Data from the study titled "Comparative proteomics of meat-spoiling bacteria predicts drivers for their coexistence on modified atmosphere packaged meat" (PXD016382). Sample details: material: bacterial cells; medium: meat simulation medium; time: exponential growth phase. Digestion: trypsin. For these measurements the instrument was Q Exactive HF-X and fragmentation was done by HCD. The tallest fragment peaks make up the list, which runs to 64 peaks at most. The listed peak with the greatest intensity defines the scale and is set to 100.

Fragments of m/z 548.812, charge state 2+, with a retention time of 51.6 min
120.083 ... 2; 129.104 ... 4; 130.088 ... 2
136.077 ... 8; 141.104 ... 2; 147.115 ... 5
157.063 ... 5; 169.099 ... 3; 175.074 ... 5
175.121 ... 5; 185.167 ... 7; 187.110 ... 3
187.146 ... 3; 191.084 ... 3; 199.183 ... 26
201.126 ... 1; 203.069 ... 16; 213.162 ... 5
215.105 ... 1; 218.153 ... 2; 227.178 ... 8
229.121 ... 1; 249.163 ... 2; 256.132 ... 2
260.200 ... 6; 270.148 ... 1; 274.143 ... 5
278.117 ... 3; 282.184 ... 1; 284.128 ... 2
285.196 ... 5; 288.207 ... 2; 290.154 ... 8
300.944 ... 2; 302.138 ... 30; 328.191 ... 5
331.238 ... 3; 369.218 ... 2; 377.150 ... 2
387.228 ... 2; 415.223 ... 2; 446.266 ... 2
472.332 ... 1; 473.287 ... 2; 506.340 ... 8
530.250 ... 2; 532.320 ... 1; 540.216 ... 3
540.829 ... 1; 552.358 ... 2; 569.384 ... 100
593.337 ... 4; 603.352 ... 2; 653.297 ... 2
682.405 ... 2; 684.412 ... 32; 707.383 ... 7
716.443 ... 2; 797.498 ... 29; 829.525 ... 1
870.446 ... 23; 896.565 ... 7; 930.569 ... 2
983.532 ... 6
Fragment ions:
m/z 147.115: y(1)
m/z 218.153: y(2)
m/z 331.238: y(3)
m/z 446.266: y(4)
m/z 593.337: y(5)
m/z 707.383: y(6)
m/z 870.446: y(7)
m/z 983.532: y(8)
m/z 227.178: b(2)
m/z 129.104: y(1)-H2O
m/z 130.088: y(1)-NH3
m/z 201.126: y(2)-NH3
m/z 199.183: a(2)
m/z 377.150: internal NFD
m/z 540.216: internal YNFD
m/z 120.083: imm(F)
m/z 136.077: imm(Y)
Putative peptide: ILYNFDLAK (firm)
Theoretical neutral mass: 1095.5964 Da | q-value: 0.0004 | Precursor neutral mass: 1095.609 Da | Residues the ladder does not order: none